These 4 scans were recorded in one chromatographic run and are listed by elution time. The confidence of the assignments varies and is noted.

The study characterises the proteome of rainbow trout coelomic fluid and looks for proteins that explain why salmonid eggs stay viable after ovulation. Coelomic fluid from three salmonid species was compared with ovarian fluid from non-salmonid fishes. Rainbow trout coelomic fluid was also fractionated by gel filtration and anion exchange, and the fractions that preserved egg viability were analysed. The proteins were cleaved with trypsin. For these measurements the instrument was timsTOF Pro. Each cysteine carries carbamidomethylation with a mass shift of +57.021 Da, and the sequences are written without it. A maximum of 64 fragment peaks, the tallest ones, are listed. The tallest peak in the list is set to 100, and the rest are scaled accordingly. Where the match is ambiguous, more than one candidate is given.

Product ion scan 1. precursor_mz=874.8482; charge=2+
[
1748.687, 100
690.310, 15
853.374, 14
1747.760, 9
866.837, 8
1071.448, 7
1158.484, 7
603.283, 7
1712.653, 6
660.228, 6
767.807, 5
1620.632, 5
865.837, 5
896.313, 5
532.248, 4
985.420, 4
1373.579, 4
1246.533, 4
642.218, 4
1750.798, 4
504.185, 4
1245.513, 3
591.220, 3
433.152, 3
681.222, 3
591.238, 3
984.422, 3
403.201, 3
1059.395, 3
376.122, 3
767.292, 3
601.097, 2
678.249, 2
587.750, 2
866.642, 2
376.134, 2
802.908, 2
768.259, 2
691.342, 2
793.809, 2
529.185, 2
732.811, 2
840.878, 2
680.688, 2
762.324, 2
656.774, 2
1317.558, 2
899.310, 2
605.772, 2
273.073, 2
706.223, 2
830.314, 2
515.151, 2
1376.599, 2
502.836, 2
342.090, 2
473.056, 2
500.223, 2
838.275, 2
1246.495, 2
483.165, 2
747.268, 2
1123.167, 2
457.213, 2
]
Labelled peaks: no assignments
Rank 1: unidentified

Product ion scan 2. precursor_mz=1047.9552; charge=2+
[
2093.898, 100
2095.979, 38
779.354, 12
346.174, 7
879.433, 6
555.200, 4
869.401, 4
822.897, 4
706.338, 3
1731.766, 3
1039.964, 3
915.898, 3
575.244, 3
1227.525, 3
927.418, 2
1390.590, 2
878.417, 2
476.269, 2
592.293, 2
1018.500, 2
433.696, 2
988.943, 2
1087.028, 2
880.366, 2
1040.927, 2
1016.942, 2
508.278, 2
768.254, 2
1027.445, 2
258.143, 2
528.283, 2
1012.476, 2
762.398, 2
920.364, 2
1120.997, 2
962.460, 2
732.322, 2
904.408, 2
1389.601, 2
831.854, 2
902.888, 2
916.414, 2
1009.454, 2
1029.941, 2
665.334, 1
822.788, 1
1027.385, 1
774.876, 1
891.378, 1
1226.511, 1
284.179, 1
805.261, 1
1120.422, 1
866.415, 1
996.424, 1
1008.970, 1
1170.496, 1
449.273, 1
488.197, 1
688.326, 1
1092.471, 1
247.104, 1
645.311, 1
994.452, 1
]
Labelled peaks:
* 476.27 = y4
* 779.35 = y7 +DGM
* 878.42 = y8 +V
* 1009.45 = y9 +M
* 1226.51 = y11 +GC
* 1389.60 = y12 +Y
* 915.90 = y16^2
* 592.29 = b5
* 706.34 = b6 +N
* 869.40 = b7 +Y
* 258.14 = y2-H2O
* 247.10 = b2-H2O
* 346.17 = b3-H2O
* 688.33 = b6-H2O
Rank 1: YTVIDNYGCMVDGMVTEK
Confidence: firm
Alternative assignments: nothing close
Calculated mass: 2093.9108 Da
Residues whose order the peaks leave open: Y1-T2, V3-D5, G8-C9, D12-M14, V15-K18

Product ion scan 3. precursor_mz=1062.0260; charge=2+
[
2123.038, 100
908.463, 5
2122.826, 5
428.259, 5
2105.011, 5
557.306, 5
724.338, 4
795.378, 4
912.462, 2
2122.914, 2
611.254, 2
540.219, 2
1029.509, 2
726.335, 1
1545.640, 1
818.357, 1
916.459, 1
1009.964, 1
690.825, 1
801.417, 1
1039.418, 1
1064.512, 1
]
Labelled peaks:
* 428.26 = y4
* 557.31 = y5 +E
* 801.42 = y7 +ML
* 1029.51 = y9 +NN
* 540.22 = b5
* 611.25 = b6 +A
* 724.34 = b7 +I
* 795.38 = b8 +A
* 908.46 = b9 +L
* 2123.04 = precursor
Rank 1: AHAEMAIALWNNMLEPVGR
Confidence: firm
Alternative assignments: nothing close
Calculated mass: 2122.0452 Da
Residues whose order the peaks leave open: A1-M5, M13-L14, P16-R19

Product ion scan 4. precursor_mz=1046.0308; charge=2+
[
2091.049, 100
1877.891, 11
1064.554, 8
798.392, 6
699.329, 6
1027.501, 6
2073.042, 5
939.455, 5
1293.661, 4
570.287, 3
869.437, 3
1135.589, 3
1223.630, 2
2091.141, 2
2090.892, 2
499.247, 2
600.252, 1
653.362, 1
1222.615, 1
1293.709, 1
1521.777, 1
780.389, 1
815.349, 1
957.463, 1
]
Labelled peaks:
* 653.36 = y5
* 1064.55 = y8 +PWQ
* 1135.59 = y9 +A
* 1222.62 = y10 +S
* 1293.66 = y11 +A
* 1521.78 = y13 +EV
* 499.25 = b6
* 570.29 = b7 +A
* 699.33 = b8 +E
* 798.39 = b9 +V
* 869.44 = b10 +A
* 1027.50 = b12 +SA
* 780.39 = b9-H2O
* 2091.05 = precursor
Rank 1: IVGGDGAEVASAPWQVMLYK
Confidence: good
Alternative assignments: nothing close
Calculated mass: 2090.0507 Da
Residues whose order the peaks leave open: I1-G6, P13-Q15, V16-K20